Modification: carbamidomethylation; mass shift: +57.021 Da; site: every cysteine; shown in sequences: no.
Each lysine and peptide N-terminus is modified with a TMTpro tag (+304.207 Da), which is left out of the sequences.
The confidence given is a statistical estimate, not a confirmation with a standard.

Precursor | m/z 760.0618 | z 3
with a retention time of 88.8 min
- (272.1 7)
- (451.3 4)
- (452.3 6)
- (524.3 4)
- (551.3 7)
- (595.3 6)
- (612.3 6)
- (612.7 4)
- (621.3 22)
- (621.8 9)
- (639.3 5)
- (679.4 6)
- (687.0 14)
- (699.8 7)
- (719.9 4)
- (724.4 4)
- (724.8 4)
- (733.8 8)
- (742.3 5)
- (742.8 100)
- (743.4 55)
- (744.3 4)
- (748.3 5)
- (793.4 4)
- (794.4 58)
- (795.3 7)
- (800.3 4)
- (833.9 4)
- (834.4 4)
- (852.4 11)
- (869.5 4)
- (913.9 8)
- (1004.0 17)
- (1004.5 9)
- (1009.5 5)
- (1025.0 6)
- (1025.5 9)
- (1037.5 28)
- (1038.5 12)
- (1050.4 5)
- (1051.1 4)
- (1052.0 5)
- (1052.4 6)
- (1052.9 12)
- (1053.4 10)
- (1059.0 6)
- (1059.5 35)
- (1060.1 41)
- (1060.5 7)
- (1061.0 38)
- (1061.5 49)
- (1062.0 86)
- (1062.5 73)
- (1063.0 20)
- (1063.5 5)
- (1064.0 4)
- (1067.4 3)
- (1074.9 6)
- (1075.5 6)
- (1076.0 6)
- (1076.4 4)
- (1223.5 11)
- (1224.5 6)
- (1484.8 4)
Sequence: FVQDGGEWWQEALRPR
ID confidence: 0.99
Also possible: -
PTMs: only the fixed ones
Molecular formula: C98[13C]7H153N27[15N]2O28
Error: +0.9 ppm
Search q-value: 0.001
Measured neutral mass: 2277.164 Da
Interpreted peaks: {"742.8": "y12++", "794.4": "b4+", "1037.5": "b7+", "621.3": "y9++", "1004.0": "b14++", "1052.9": "b15++", "1038.5": "b7+ 13C", "852.4": "y7-NH3+", "1223.5": "b8+", "913.9": "y15++", "551.3": "b2+", "272.1": "y2+", "795.3": "b4+ 13C", "452.3": "b1+", "679.4": "b3+", "595.3": "y5-NH3+", "1224.5": "b8+ 13C", "724.4": "y6-NH3+", "524.3": "y4-NH3+", "833.9": "b11++", "1484.8": "y12+", "800.3": "y13++"}

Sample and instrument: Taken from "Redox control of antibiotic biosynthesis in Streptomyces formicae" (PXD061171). Sample origin: Streptomyces formicae. Sample conditions: material: whole-cell biomass; medium: SFM agar; time: 5 days growth. Peptides were generated by digestion with trypsin. Data were collected with CID fragmentation on Orbitrap Eclipse. The fragment scans are low resolution (about ±0.5 m/z).